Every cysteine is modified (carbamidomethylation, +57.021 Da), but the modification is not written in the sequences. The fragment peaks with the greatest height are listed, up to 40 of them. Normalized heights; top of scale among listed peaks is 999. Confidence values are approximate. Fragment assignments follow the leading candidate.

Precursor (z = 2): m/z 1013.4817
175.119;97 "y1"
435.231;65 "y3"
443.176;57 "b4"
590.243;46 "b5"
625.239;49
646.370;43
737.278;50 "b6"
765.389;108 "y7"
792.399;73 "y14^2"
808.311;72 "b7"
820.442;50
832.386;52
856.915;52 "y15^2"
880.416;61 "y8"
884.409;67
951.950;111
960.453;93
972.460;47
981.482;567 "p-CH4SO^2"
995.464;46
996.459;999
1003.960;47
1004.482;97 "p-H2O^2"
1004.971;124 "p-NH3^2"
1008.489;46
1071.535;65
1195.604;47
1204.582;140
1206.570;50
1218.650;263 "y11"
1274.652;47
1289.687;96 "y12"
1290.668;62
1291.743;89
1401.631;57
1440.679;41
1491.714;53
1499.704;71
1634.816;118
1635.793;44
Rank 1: SPEEFM[Oxidation]APLKDTASAPYR (confidence 0.99)
Formula: C89H136N22O30S | Explained intensity: 42% | Backbone bonds with an ion: 9 of 17

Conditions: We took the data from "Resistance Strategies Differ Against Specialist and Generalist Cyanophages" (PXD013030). Sample conditions: organism: Synechococcus; treatment: uninfected. Proteins were subjected to digestion with trypsin. Fragment spectra were generated by HCD and measured on Q Exactive.